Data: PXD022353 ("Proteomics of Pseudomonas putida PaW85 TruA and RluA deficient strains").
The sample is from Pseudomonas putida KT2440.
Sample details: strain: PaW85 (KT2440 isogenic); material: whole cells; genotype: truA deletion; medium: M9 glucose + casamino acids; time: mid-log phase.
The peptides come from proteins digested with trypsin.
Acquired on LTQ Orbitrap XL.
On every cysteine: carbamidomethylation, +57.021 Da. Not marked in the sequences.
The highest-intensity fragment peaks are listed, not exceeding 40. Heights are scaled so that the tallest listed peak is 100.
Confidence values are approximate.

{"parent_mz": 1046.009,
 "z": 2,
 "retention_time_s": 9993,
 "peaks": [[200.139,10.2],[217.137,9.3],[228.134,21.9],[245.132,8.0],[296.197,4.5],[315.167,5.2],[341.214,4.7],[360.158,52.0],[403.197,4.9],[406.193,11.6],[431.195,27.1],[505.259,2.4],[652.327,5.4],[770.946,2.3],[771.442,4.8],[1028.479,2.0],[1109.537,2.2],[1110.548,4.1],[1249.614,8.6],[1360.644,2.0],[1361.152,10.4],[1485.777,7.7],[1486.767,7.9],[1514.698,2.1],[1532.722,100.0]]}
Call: MLDAKPADGTLYYFVGSDK 90%
Mods: none
Molecular formula: C95H143N21O30S
Share of listed intensity explained: 77%
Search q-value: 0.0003
Protein: 3-hydroxyacyl-[acyl-carrier-protein] dehydratase FabZ (fabZ, Q88MG9)
Protein positions: 76-94
Order not shown by the fragments: M1-L2, P6-D8, G9-Y13, G16-K19
Labelled peaks: 406.19 [y4+] | 505.26 [y5+] | 652.33 [y6+] | 1249.61 [y11+] | 1532.72 [y14+] | 245.13 [b2+] | 360.16 [b3+] | 431.20 [b4+] | 1514.70 [y14-H2O+] | 217.14 [a2+] | 403.20 [a4+] | 200.14 [AK internal] | 315.17 [DAK internal]